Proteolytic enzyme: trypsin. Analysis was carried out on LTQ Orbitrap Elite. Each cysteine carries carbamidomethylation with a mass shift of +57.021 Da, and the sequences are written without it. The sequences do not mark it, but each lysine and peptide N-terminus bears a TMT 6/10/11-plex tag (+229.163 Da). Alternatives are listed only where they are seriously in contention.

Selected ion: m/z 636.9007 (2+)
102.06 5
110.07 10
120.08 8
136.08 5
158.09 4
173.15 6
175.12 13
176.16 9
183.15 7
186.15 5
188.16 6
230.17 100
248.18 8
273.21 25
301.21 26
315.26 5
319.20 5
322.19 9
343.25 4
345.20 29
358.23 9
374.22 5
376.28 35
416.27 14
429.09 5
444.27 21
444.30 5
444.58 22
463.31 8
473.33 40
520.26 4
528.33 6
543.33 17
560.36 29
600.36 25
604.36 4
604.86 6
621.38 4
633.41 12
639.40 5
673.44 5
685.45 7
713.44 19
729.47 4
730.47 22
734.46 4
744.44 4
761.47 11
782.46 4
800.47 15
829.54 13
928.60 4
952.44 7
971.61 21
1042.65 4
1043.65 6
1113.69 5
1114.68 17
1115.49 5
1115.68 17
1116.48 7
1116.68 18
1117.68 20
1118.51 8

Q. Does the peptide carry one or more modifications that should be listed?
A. Modifications to report: none.

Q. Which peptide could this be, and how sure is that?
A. DVVGISPK [0.99]

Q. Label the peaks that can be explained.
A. cleaved tag = 230.17, b1 = 345.20, y1 = 376.28, a2 = 416.27, b2 = 444.27, y2 = 473.33, b3 = 543.33, y3 = 560.36, b4 = 600.36, y4 = 673.44, a5 = 685.45, b5 = 713.44, y5 = 730.47, b6-H2O = 782.46, b6 = 800.47, y6 = 829.54, y7 = 928.60

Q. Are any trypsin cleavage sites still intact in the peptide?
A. Missed sites: 0.

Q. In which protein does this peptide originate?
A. Crystallin beta-gamma domain containing 3 (Crybg3, M0RDY6), residues 1675 to 1682.